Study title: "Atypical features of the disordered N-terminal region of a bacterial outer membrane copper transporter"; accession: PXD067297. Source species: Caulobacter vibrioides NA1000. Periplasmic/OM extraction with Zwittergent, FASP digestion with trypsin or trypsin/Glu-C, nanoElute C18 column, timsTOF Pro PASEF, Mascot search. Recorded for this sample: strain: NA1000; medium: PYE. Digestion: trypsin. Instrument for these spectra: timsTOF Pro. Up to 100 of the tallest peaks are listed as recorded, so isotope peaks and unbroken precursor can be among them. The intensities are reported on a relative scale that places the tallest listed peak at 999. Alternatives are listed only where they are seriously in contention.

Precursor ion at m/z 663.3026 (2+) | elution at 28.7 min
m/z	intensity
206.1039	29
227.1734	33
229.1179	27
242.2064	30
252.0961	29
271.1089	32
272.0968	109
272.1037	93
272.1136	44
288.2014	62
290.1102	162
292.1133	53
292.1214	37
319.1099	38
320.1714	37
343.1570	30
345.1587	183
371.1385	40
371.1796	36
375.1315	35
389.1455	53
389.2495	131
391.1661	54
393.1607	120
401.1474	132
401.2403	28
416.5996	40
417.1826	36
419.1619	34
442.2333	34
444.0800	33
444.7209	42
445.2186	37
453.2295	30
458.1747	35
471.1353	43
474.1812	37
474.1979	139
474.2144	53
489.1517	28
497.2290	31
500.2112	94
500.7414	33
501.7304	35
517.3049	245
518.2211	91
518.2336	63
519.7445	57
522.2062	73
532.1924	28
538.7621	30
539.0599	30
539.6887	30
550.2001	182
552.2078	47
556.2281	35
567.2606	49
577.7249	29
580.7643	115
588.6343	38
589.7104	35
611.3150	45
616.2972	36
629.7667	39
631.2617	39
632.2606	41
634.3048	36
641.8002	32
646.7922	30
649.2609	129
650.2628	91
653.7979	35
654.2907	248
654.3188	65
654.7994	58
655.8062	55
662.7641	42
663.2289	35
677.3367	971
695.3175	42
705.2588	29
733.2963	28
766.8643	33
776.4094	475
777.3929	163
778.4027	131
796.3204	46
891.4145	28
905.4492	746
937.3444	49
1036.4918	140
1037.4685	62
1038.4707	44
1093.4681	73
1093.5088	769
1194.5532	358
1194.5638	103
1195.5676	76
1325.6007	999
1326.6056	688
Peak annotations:
288.2014 y2
389.2495 y3
517.3049 y4
677.3367 y5
776.4094 y6
905.4492 y7
453.2295 y7(2+)
1036.4918 y8
1093.5088 y9
1194.5638 y10
290.1102 b3
550.2001 b5
649.2609 b6
937.3444 b8
444.7209 y7-17(2+)
272.1037 b3-18
532.1924 b5-18
631.2617 b6-18
522.2062 a5
654.2907 precursor-18(2+)
1325.6007 precursor
229.1179 int(EV)
371.1385 int(EVC[+57.0215]-18)
389.1455 int(EVC[+57.0215])
445.2186 y7-17(2+)+i
650.2628 b6+i
1195.5676 y10+i
1326.6056 precursor+i
Potential peptides:
1) MTGMEVC[+57.0215]QTLR | 99%
PTMs: carbamidomethylation on C7
Calculated monoisotopic mass: 1324.5938 Da
Taxon: Caulobacter vibrioides
Observed mass: 1324.591 Da
Residues the ladder does not order: L10-R11